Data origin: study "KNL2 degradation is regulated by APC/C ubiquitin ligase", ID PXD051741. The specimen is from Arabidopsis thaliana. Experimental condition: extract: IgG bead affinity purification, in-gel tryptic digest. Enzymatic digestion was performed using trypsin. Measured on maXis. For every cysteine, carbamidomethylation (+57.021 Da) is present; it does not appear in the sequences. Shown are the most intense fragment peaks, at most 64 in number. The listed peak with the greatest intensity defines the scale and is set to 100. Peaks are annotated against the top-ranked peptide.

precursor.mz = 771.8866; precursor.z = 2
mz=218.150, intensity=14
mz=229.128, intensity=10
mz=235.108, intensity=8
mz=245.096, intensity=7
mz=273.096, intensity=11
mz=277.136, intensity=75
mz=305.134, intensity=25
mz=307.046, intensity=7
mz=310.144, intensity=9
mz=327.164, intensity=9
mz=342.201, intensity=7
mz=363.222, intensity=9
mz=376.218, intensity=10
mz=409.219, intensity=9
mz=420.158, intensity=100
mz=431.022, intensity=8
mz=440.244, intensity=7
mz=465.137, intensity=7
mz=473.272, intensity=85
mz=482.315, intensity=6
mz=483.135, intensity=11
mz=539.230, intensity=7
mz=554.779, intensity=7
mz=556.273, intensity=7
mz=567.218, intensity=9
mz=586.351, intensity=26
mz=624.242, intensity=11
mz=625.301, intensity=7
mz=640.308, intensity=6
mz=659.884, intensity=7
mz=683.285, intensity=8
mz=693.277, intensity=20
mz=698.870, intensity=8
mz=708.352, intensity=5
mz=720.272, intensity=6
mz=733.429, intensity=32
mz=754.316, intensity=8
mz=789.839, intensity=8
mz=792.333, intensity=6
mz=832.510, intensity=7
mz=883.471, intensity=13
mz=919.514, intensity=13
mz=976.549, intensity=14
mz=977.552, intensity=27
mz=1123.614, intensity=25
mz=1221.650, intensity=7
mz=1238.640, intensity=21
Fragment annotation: 218.150: y2 +AK; 376.218: y4 +SA; 473.272: y5 +P; 586.351: y6 +L; 733.429: y7 +F; 919.514: y9 +SV; 976.549: y10 +G; 1123.614: y11 +F; 1238.640: y12 +D; 305.134: b2 +[+26.0157]-FM; 420.158: b3 +D; 567.218: b4 +F; 624.242: b5 +G; 693.277: b6-H2O; 792.333: b7-H2O; 277.136: a2; 539.230: a4; 327.164: internal PSAA
What it could be:
#1 [+26.0157]-FMDFGSVFLPSAAK [85%]
Calculated mass: 1541.7588 Da | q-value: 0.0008 | Measured neutral mass: 1541.759 Da | Order not fixed by the main ion series: F1-M2, S6-V7, S11-A12, A13-K14